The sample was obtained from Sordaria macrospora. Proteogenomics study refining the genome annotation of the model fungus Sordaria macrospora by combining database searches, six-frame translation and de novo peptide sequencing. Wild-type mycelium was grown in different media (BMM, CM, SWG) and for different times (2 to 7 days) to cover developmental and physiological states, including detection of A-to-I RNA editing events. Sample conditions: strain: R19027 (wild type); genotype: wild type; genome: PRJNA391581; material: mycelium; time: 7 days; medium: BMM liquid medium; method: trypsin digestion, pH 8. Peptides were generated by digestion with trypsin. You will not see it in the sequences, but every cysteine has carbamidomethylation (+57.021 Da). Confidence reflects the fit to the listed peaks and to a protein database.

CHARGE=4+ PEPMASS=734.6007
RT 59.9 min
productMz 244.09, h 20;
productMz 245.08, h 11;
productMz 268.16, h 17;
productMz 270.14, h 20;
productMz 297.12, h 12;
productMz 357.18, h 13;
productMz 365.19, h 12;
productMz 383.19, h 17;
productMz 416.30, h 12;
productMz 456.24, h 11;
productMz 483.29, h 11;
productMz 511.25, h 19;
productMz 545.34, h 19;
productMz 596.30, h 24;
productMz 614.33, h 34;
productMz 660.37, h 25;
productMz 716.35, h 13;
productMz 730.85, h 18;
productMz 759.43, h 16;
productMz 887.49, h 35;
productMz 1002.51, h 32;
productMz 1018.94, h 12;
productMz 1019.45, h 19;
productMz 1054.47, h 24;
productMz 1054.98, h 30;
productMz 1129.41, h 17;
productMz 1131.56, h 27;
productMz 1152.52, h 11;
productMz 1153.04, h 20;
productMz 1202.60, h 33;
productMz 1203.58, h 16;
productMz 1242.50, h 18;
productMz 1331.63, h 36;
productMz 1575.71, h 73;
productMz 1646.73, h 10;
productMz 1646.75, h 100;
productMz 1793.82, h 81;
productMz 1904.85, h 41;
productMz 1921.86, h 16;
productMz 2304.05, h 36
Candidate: TSVSVGTPVADQFADEEAEDQVDELRK
Conf.: 99%
Elemental formula: C123H195N33O50; Calculated monoisotopic mass: 2934.3731 Da; Mass error: +0.2 ppm; Explained intensity: 77%; Cleavages seen: 17 of 26; From protein: Orotidine 5'-phosphate decarboxylase (SMACR_07225, A0A8S8ZL45); Taxon: Sordaria macrospora; Measured neutral mass: 2934.374 Da
What each peak is: y_14 = 1646.75, y_15 = 1793.82, y_13 = 1575.71, y_16-NH3 = 1904.85, y_11 = 1331.63, y_20 = 2304.05, y_7 = 887.49, y_10 = 1202.60, y_8 = 1002.51, y_9 = 1131.56, y_5 = 660.37, y_18²⁺ = 1054.47, b_3-H2O = 270.14, internal DQ = 244.09, internal PVADQ = 511.25, y_4 = 545.34, y_12²⁺ = 730.85, internal PVA = 268.16, internal PVAD = 383.19, y_16 = 1921.86, y_6 = 759.43, b_4-H2O = 357.18, y_17²⁺ = 1018.94, y_3 = 416.30, internal DE = 245.08, y_20²⁺ = 1152.52, b_5-H2O = 456.24